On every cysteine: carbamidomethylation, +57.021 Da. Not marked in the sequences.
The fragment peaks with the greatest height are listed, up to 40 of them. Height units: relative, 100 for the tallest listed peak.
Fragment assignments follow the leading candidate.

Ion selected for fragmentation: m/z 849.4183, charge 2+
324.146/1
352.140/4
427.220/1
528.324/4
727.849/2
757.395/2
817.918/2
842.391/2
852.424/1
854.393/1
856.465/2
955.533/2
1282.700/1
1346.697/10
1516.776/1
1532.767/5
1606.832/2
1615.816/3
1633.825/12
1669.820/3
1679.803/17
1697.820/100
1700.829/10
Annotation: 528.324 [y(5)], 757.395 [y(7)], 856.465 [y(8)], 955.533 [y(9)], 1346.697 [y(12)], 1532.767 [y(13)], 352.140 [b(2)], 324.146 [a(2)], 1697.820 [parent]
Putative peptide: [Formyl]-HWPFM[Oxidation]VVNDAGRPK (prob. 85%)
Modified residues: formylation on the N-terminus and oxidation on M5; Theoretical neutral mass: 1696.8144 Da; Precursor error: +4.5 ppm; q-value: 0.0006; Protein's organism: Mus musculus; Measured neutral mass: 1696.822 Da; Residues whose order the peaks leave open: P3-M5, N8-D9, A10-K14

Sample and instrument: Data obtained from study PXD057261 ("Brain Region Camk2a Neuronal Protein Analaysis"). Sample from Mus musculus. Camk2a+ excitatory neurons in mice were labelled in vivo with a cell-type-specific BONCAT tool (mutant PheRS expressed under Camk2a-Cre), brain regions were dissected, and labelled nascent proteins were enriched and analysed by LC-MS. These runs compare cortex from a BONCAT transgenic mouse with a wild-type background control to identify labelled neuronal proteins. Enzymatic digestion was performed using trypsin. Mass spectrometer used: timsTOF Pro.